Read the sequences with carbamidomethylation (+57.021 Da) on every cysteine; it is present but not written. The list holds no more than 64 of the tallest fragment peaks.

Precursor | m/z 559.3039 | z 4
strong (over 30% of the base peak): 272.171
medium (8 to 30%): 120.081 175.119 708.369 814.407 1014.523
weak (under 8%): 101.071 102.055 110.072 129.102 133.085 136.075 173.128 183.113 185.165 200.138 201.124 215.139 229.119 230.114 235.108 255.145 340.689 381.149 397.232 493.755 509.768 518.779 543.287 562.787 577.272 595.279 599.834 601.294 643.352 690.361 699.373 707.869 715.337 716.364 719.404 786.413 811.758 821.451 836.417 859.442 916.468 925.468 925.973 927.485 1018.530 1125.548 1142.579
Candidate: IDQHTLLQSIVNRTDLDPR
How sure: high
Molecular formula: C95H160N30O32 | Bonds covered: 11 of 18 | Protein: Trinucleotide repeat-containing gene 6A protein (TNRC6A, Q8NDV7) | Taxon: Homo sapiens | Order not shown by the fragments: I1-D2, Q3-T5, N12-R13, T14-D17
Labelled peaks:
* 272.171 = y2
* 708.369 = b6
* 175.119 = y1
* 101.071 = imm Q
* 595.279 = b5
* 821.451 = b7
* 643.352 = y11^2
* 690.361 = b6-H2O
* 716.364 = y6
* 201.124 = a2
* 577.272 = b5-H2O
* 543.287 = y9^2
* 509.768 = b9-H2O^2
* 110.072 = imm H
* 859.442 = b15-NH3^2
* 255.145 = y2-NH3
* 493.755 = y8^2
* 229.119 = b2
* 599.834 = y10^2
* 1018.530 = b9-H2O
* 518.779 = b9^2
* 215.139 = internal TL

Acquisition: The sample was prepared from Homo sapiens. Sample conditions: strain: HEK293T; medium: DMEM with 10% fetal calf serum and 2 mM glutamine; method: Q Exactive, HCD, label-free. Proteins were subjected to digestion with trypsin. Fragmentation used: HCD.